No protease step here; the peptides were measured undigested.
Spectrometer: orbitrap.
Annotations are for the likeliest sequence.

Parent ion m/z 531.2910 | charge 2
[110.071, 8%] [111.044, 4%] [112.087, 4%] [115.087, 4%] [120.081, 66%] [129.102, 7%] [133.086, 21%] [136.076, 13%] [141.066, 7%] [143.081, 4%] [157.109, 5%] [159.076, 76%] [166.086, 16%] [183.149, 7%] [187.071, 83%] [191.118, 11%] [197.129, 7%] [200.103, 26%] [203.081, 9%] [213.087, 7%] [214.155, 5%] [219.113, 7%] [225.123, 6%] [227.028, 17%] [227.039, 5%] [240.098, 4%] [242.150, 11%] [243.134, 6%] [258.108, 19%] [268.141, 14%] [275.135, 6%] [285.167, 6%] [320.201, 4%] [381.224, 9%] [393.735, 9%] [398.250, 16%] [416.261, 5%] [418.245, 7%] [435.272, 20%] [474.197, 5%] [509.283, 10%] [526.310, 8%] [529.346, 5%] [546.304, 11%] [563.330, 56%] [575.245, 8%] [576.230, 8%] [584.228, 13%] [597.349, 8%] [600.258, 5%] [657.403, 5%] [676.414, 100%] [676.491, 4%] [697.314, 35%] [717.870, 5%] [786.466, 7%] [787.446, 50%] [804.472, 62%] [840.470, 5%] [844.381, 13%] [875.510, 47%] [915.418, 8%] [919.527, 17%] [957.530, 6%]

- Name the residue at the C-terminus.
  Phenylalanine [F].

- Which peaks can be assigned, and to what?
  y1 166.086
y3 435.272
y4 563.330
y5 676.414
y6 804.472
y7 875.510
b2 187.071
b3 258.108
y3-17 418.245
y4-17 546.304
y6-17 787.446
b3-18 240.098
a2 159.076
internal AA-28 115.087
internal AA 143.081
internal AQ 200.103
internal QL-28 214.155
internal QL 242.150
internal QR 285.167
internal LQR 398.250
internal QLQR 526.310
immonium R-17 112.087
immonium F 120.081

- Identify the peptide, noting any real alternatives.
  DAAQLQRLF
Chance of being right: 99%

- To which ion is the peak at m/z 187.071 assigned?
  m/z 187.071 corresponds to b2, i.e. the first 2 residues (DA), charge 1+.